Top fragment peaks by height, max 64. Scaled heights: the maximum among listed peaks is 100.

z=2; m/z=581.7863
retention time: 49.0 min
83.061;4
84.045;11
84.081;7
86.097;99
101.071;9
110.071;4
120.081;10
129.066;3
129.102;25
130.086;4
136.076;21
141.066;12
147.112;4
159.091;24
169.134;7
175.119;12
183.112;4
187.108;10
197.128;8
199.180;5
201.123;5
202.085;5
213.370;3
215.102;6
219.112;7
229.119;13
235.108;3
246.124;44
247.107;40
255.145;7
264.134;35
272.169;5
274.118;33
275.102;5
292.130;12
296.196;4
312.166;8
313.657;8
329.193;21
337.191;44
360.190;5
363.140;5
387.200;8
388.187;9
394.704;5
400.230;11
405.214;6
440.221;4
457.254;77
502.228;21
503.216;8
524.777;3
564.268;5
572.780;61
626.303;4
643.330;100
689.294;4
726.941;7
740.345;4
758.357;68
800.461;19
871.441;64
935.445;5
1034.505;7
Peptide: QYLDWGAGPR
Confidence: 0.99
Calculated monoisotopic mass: 1161.5567 Da; Precursor error: +1.2 ppm; Bond coverage: 9 of 9; Order not shown by the fragments: none
Peak identities:
imm Q-NH3	84.045
imm L/I	86.097
a1+	101.071
int(GA)	129.066
imm Y	136.076
imm W	159.091
y1+	175.119
int(LD-CO)	201.123
int(LD)	229.119
y2-NH3+	255.145
a2+	264.134
y2+	272.169
b2-H2O+	274.118
b2-NH3+	275.102
b2+	292.130
y3-NH3+	312.166
y6-NH3++	313.657
y3+	329.193
b3-H2O+	387.200
b3-NH3+	388.187
y4+	400.230
b3+	405.214
y5-NH3+	440.221
y5+	457.254
b4-H2O+	502.228
b4-NH3+	503.216
parent-H2O++	572.780
y6-NH3+	626.303
y6+	643.330
b5-NH3+	689.294
y7-H2O+	740.345
y7+	758.357
y8+	871.441
y9+	1034.505

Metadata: Sample origin: Maribacter sp. MAR_2009_72. Conditions of this sample: strain: MAR_2009_72 (DSM 29384); material: cells; medium: HaHa_100V with 0.3 g/L casamino acids; treatment: galactose; dose: 2 g/L; time: harvest at OD600 0.25. The digest was prepared with trypsin. Spectra were acquired by HCD fragmentation; the instrument was Q Exactive HF.